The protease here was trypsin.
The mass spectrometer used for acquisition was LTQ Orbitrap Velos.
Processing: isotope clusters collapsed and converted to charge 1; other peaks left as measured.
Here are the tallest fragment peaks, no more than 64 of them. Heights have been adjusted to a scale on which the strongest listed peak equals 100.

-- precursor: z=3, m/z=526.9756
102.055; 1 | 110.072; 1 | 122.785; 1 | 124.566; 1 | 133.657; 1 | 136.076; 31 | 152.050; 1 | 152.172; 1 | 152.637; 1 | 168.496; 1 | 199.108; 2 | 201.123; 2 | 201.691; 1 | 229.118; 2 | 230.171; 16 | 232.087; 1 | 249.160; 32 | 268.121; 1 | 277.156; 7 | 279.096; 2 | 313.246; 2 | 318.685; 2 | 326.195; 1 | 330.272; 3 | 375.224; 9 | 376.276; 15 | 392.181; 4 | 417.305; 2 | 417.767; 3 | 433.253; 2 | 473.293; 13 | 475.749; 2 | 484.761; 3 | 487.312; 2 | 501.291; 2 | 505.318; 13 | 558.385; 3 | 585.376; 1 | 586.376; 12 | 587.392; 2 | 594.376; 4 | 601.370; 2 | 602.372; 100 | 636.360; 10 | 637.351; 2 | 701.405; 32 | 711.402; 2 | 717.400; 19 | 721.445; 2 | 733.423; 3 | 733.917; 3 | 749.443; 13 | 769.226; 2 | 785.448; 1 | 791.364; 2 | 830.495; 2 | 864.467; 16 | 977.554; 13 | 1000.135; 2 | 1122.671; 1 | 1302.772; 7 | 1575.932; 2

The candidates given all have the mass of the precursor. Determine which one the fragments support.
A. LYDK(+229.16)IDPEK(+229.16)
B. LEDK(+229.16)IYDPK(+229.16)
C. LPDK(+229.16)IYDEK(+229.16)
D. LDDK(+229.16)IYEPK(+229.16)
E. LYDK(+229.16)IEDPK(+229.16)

A: LYDK(+229.16)IDPEK(+229.16). b and y ions matched in the spectrum: 12 for A, 2 for B, 3 for C, 6 for D and 10 for E.

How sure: near certain, 99%
Fragment assignments: {"102.055": "immonium E", "136.076": "immonium Y", "201.123": "ID-CO internal", "229.118": "ID internal", "230.171": "tag ion", "249.160": "a2", "277.156": "b2", "279.096": "YD internal", "375.224": "b4 2+", "376.276": "y1", "392.181": "b3", "473.293": "DK(+229.16) internal", "487.312": "y2-H2O", "505.318": "y2", "585.376": "y6-H2O 2+", "586.376": "DK(+229.16)I internal", "594.376": "y6 2+", "602.372": "y3", "636.360": "YDK(+229.16) internal", "701.405": "DK(+229.16)ID internal", "717.400": "y4", "721.445": "a4", "733.423": "y8 2+", "749.443": "b4", "977.554": "b6", "1302.772": "y7"}